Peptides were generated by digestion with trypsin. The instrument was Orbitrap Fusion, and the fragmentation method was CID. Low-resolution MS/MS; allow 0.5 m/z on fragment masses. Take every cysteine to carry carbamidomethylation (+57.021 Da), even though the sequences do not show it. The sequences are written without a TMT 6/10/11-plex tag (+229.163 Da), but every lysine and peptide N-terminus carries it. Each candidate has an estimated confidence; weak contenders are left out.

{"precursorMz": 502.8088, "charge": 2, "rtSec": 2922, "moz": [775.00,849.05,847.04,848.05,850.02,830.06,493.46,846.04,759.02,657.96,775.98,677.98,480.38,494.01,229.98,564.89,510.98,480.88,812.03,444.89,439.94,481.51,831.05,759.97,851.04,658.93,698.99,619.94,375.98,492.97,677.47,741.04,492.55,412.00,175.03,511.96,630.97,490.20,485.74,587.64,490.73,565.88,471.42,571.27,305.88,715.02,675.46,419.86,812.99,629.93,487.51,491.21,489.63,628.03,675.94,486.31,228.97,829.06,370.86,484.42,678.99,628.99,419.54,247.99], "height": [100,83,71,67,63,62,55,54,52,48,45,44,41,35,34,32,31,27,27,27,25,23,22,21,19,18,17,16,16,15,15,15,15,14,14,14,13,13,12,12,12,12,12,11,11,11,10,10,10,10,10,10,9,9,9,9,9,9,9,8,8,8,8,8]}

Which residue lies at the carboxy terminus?
That is arginine (R).

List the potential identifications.
1) PIAFTAR (prob. 0.95)

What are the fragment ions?
y4++ (247.99), y5 +A (564.89), y6 +I (677.98), b2 +PI (439.94), b3 +A (510.98), b4 +F (657.96), b5 +T (759.02), b6 +A (830.06), b3-H2O (492.97), b5-H2O (741.04), b6-H2O (812.03), a2 (412.00), prec-H2O++ (493.46), b3 M+1 (511.96), y5 M+1 (565.88), b4 M+1 (658.93), y6 M+1 (678.99), b5 M+1 (759.97), b6-H2O M+1 (812.99), b6 M+1 (831.05)

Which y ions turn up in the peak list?
y4, y5 and y6.

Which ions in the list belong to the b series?
b2, b3, b4, b5 and b6.

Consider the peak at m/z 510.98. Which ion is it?
For m/z 510.98, the assignment is b3: the first 3 residues (PIA), charge 1+.